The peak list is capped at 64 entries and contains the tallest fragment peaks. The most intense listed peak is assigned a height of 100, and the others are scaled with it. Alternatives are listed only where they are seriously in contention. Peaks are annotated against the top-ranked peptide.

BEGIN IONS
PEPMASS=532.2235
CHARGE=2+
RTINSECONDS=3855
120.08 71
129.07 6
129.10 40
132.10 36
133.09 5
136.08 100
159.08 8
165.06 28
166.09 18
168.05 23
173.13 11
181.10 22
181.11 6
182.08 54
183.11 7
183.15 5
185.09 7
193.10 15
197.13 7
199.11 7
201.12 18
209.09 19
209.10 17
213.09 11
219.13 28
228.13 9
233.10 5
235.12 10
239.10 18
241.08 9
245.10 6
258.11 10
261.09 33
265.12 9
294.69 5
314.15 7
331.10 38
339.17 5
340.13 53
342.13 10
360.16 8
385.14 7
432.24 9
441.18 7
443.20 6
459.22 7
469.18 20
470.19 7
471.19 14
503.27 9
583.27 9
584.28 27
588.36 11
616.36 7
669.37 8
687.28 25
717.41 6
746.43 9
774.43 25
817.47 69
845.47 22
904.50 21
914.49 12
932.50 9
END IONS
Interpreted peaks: 136.08 immonium Y; 182.08 y1; 340.13 b3; 181.10 a2; 469.18 b4; 209.09 b2; 239.10 y2; 360.16 int(MEV); 441.18 a4
Assignment: (pyro)-QPMEVQEGY
Conf.: very high, 99%
Modified residues: cyclisation to pyroglutamate on the N-terminus; Chemical formula: C46H66N10O17S; Share of listed intensity explained: 26%; Backbone bonds with an ion: 5 of 8; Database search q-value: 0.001; Protein's organism: Homo sapiens; Measured neutral mass: 1062.432 Da

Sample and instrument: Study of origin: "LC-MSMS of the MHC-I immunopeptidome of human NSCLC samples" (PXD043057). This sample is of Homo sapiens origin. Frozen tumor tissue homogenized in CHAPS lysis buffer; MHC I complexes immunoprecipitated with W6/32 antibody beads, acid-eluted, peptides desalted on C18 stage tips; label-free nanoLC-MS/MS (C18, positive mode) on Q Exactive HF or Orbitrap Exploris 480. Sample conditions: material: lung tumor tissue; clinical group: non-small cell lung carcinoma; extract: MHC class I immunoprecipitation (W6/32), eluted peptides. Was there a digestion step? No, the peptides were measured without protease treatment.